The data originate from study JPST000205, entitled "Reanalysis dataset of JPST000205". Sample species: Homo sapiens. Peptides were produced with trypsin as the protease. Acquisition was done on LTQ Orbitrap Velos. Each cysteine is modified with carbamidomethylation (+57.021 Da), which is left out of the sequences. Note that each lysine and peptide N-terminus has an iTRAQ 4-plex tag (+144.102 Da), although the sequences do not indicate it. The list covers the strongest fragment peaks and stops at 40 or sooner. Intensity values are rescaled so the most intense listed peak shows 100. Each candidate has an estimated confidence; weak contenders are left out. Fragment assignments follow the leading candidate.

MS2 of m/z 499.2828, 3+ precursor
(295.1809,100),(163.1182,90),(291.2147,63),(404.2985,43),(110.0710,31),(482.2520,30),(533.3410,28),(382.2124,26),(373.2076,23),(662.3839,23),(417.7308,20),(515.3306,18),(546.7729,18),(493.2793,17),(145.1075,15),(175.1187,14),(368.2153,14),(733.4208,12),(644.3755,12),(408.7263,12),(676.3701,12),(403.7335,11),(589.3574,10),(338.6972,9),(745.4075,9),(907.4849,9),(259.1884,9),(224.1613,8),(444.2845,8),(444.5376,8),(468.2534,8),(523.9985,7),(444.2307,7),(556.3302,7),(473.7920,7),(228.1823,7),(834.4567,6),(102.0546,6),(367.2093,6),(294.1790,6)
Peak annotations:
| m/z | ion |
|---|---|
| 291.2147 | y1 +K |
| 404.2985 | y2 +L |
| 533.3410 | y3 +E |
| 662.3839 | y4 +E |
| 733.4208 | y5 +A |
| 907.4849 | y7 +SS |
| 589.3574 | b3 +KGD |
| 295.1809 | b3++ |
| 338.6972 | b4++ +S |
| 382.2124 | b5++ +S |
| 834.4567 | b6 +A |
| 417.7308 | b6++ |
| 482.2520 | b7++ +E |
| 546.7729 | b8++ +E |
| 515.3306 | y3-H2O |
| 644.3755 | y4-H2O |
| 745.4075 | b5-H2O |
| 373.2076 | b5-H2O++ |
| 408.7263 | b6-H2O++ |
| 493.2793 | precursor-H2O+++ |
| 102.0546 | immonium E |
| 145.1075 | whole tag |
Suggested sequence: KGDSSAEELK
Reliability: secure
PTMs: only the fixed ones
Chemical formula: C55[13C]9H110N15[15N]3O22
Calculated mass: 1494.8255 Da
Mass error: +0.7 ppm
Explained intensity: 66%
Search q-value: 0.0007
Protein match: Large ribosomal subunit protein eL13 (RPL13, P26373)
Protein positions: 136-145
Observed mass: 1494.827 Da
Order not shown by the fragments: K1-D3